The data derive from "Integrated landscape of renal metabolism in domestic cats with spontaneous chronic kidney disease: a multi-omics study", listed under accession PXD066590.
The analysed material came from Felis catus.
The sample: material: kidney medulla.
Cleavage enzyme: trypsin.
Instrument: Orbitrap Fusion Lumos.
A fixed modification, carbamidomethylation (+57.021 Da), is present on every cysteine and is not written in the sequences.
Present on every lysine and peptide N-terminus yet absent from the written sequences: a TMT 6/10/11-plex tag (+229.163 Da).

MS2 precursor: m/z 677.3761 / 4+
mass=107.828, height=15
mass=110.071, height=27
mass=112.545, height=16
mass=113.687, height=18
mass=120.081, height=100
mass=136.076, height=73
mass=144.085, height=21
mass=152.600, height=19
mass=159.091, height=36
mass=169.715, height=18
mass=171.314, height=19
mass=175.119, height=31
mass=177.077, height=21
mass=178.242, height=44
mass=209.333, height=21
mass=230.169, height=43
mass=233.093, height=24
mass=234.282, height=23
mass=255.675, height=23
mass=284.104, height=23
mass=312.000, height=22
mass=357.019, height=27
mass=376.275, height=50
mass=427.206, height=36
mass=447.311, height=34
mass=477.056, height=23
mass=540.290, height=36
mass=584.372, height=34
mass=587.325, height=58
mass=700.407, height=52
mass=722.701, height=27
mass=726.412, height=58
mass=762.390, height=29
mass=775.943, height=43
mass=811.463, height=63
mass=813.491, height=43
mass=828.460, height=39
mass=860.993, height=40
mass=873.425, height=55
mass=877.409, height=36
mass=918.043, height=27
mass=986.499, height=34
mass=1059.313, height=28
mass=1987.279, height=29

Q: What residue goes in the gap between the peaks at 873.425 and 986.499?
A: The two peaks differ by 113.074; this matches leucine or isoleucine (L/I), residue mass 113.084.

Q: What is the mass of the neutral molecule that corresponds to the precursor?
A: Evaluating 4 × (m/z − 1.00728) gives 2705.475 Da.

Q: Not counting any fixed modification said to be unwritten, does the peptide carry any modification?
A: No, nothing to report.

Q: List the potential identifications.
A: {"EDLLLPIYHQVAVLFADLHDR": "very high"}

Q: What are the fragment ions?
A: 175.119 y1 +R, 427.206 y3 +HD, 540.290 y4 +L, 873.425 y7 +FAD, 986.499 y8 +L, 587.325 b3 +EDL, 700.407 b4 +L, 813.491 b5 +L, 726.412 b10++, 775.943 b11++ +V, 811.463 b12++ +A, 860.993 b13++ +V, 110.071 immonium H, 120.081 immonium F, 136.076 immonium Y, 230.169 tag ion